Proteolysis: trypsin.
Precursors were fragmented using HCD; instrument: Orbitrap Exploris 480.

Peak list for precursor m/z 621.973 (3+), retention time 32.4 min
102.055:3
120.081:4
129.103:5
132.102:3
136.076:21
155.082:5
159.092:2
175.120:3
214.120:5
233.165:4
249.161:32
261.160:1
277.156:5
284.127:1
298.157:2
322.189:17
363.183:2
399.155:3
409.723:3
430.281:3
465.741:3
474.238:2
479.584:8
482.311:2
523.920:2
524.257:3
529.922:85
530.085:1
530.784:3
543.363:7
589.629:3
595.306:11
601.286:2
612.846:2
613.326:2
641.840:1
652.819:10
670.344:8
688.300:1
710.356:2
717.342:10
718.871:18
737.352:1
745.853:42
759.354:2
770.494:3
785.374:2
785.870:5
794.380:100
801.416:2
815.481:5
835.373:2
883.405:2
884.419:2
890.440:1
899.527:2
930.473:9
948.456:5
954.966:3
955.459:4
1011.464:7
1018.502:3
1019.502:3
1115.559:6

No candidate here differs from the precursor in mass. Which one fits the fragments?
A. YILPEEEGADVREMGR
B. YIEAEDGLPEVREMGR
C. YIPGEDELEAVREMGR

C
b and y ions matched: 4 for A, 4 for B and 11 for C.

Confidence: 99%
Identified fragments:
mz,ion
102.055,Imm-E
136.076,Imm-Y
155.082,int PG
175.120,y1
249.161,a2
277.156,b2
284.127,int PGE
363.183,y3
399.155,int PGED
409.723,y7(2+)
474.238,y8(2+)
529.922,y14(3+)
530.784,y9(2+)
595.306,y10(2+)
652.819,y11(2+)
717.342,y12(2+)
745.853,y13(2+)
785.374,y14-H2O(2+)
785.870,y14-NH3(2+)
794.380,y14(2+)